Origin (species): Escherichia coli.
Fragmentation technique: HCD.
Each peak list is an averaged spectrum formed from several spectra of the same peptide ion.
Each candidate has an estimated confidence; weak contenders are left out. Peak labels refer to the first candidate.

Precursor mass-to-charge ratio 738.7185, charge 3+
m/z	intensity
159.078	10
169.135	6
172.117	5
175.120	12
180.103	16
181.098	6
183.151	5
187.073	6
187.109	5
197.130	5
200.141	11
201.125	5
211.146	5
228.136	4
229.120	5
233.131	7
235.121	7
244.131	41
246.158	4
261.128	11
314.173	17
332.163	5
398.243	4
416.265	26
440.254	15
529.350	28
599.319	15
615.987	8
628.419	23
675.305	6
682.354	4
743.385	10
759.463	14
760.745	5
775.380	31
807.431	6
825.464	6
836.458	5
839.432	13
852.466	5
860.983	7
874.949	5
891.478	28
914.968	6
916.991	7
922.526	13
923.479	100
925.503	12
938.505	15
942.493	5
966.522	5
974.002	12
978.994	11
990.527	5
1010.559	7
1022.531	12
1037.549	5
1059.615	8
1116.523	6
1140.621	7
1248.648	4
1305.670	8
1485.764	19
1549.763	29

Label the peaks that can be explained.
{"175.120": "y1", "200.141": "AK internal", "246.158": "y2", "398.243": "TPAK internal", "416.265": "y4", "529.350": "y5", "628.419": "y6", "743.385": "y14-CH4SO++", "759.463": "y7", "775.380": "y14++", "807.431": "y15-CH4SO++", "839.432": "y15++", "874.949": "y16++", "891.478": "b9-H2O", "914.968": "y17-NH3++", "922.526": "y8", "923.479": "y17++", "966.522": "b10", "974.002": "y18++", "990.527": "y19-CH4SO++", "1022.531": "y19++", "1037.549": "y9", "1248.648": "y11", "1305.670": "y12", "1485.764": "y14-CH4SO", "1549.763": "y14"}

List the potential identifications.
1) VAPTPAKPM[+15.9949]GPNDYMVIGLAR	99%

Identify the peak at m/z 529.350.
It is y5 at m/z 529.350: the last 5 residues (IGLAR), charge 1+.

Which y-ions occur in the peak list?
y1, y2, y4, y5, y6, y7, y8, y9, y11, y12, y14, y15, y16, y17, y18 and y19.